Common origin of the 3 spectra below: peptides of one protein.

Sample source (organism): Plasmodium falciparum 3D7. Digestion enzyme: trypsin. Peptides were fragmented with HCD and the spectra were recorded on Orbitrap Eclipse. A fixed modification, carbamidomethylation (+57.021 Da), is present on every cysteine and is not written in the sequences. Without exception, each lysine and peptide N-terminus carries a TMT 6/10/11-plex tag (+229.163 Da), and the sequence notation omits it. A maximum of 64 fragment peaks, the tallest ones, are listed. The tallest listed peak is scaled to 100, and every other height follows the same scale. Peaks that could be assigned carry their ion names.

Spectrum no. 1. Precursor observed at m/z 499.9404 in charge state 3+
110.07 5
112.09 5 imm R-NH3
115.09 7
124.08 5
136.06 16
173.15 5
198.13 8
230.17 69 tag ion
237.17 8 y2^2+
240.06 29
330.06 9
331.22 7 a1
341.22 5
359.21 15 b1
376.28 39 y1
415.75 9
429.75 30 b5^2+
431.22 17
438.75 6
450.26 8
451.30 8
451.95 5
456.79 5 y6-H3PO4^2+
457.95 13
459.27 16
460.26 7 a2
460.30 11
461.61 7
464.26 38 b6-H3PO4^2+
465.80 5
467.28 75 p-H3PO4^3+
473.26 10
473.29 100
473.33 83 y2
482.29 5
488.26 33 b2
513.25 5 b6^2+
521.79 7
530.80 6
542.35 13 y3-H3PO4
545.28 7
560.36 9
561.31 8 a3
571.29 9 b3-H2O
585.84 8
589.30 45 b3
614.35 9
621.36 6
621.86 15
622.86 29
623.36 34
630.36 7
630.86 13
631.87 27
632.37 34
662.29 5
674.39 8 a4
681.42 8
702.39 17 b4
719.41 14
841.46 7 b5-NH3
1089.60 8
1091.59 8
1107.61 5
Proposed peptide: EETLRS(ph)PK [99%]

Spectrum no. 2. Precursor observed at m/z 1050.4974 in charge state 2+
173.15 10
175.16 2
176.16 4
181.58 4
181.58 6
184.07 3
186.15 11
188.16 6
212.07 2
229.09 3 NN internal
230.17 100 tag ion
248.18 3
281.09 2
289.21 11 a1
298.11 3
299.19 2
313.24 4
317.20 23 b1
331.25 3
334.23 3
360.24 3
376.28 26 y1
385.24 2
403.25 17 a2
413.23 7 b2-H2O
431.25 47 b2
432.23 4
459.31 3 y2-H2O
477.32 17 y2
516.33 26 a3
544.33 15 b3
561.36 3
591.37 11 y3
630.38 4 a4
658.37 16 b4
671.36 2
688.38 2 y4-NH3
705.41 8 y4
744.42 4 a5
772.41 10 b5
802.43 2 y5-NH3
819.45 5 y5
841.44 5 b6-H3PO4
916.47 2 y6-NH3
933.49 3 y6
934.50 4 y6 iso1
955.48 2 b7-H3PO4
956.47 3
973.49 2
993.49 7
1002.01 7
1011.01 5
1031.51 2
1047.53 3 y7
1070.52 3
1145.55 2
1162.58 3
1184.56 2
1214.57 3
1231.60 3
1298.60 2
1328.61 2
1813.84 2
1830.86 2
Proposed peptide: SNINNS(ph)NNNNNNTK [99%]

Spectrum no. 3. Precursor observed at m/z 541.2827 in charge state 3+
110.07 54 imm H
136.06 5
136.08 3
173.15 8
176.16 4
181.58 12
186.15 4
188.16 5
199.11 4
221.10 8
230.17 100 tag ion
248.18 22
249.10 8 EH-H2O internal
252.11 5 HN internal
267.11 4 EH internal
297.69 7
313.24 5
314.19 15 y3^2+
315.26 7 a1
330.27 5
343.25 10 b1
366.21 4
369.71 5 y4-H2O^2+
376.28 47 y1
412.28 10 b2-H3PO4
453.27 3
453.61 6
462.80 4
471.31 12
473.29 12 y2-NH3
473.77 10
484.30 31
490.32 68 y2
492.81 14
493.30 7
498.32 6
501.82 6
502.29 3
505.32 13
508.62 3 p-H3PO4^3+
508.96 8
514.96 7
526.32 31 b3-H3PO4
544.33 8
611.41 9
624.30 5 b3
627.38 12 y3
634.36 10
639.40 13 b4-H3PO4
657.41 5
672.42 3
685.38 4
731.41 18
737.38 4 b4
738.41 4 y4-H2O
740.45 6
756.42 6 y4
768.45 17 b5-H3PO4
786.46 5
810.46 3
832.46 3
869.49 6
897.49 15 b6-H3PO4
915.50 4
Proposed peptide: IS(ph)NLEEHNK [99%]

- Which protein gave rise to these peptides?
  Uncharacterized protein (PF3D7_1036900, A0A143ZYL5).